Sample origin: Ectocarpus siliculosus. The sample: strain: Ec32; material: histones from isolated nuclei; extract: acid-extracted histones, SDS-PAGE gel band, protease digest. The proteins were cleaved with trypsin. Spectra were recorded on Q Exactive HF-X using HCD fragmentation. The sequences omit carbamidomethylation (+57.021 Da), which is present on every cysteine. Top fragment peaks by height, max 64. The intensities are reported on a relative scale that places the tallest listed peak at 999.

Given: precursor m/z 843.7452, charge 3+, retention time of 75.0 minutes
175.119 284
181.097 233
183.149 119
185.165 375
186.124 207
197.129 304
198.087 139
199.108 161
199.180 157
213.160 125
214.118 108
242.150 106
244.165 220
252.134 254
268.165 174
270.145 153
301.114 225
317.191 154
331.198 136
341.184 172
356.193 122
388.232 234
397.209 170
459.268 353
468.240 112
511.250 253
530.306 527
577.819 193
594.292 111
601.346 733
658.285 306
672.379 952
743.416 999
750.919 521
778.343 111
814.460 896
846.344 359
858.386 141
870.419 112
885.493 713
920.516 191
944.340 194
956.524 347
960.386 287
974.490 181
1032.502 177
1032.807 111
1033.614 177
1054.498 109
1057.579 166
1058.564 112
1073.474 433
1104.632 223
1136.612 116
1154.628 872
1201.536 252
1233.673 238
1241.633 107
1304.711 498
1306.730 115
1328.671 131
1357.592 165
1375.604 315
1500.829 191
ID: AGGDPIM(ox)GMGGIQSSPTAAAAAAAAAAAR (prob. 80%); AGGDPIMGM(ox)GGIQSSPTAAAAAAAAAAAR (prob. 15%)
The fragments leave the site open.
Protein: RRM domain-containing protein (Esi_0144_0071, D7FKJ7) | Organism: Ectocarpus siliculosus
Identified fragments under the best match: 175.12 = y1 | 181.10 = internal-PT-H2O | 199.11 = internal-PT | 214.12 = internal-AAA | 242.15 = internal-IQ | 252.13 = internal-PTA-H2O | 270.15 = internal-PTA | 301.11 = b4 | 317.19 = y3 | 341.18 = internal-PTAA | 356.19 = internal-GGIQ | 388.23 = y4 | 459.27 = y5 | 511.25 = b6 | 530.31 = y6 | 577.82 = y14++ | 594.29 = b7-CH4SO | 601.35 = y7 | 658.29 = b7 | 672.38 = y8 | 743.42 = y9 | 814.46 = y10 | 846.34 = b9 | 885.49 = y11 | 956.52 = y12 | 960.39 = b11 | 1057.58 = y13 | 1073.47 = b12 | 1136.61 = y14-H2O | 1154.63 = y14 | 1201.54 = b13 | 1328.67 = y16 | 1357.59 = b15-H2O | 1375.60 = b15
Probably co-isolated: GKPVAEAIDLLTFSPK/2 at m/z 843.48, with 186.12 = b2 | 244.17 = y2 | 331.20 = y3 | 920.52 = y8 | 1104.63 = y10 | 1233.67 = y11 | 1304.71 = y12 | 1500.83 = y14